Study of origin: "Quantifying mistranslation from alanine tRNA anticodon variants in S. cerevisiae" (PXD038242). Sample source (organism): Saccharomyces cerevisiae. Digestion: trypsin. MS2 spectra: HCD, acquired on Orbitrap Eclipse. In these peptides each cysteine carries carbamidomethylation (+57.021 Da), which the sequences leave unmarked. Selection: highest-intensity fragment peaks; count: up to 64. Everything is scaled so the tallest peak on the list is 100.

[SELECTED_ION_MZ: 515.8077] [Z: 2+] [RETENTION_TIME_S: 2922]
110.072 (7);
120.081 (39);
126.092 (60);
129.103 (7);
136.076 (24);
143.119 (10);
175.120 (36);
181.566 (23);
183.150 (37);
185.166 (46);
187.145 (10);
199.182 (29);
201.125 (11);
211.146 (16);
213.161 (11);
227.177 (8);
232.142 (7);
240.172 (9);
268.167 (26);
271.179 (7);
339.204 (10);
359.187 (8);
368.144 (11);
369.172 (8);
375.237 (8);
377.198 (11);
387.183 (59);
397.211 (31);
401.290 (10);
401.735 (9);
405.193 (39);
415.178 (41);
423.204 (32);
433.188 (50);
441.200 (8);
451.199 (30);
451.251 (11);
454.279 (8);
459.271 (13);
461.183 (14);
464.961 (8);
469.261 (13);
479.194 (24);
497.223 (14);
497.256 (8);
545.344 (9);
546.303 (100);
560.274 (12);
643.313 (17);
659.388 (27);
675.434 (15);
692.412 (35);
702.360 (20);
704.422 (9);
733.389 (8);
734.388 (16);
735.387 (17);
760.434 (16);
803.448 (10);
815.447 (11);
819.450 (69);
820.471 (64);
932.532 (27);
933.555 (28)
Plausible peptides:
1. PLQFK(+42.01)SIR | almost certain
Mods: acetylation on K5; Elemental formula: C48H79N13O12; Calculated monoisotopic mass: 1029.5971 Da; Backbone bonds with an ion: 6 of 7; Organism: Saccharomyces cerevisiae; Precursor neutral mass: 1029.601 Da; Order not shown by the fragments: S6-I7
Annotated peaks: 120.081 (F immonium) | 126.092 (K(ac)-NH3 immonium) | 143.119 (K(ac) immonium) | 175.120 (y1) | 183.150 (a2) | 211.146 (b2) | 271.179 (y2-NH3) | 339.204 (b3) | 375.237 (y3) | 401.735 (y6-H2O²⁺) | 545.344 (y4) | 692.412 (y5) | 803.448 (y6-NH3) | 820.471 (y6) | 933.555 (y7)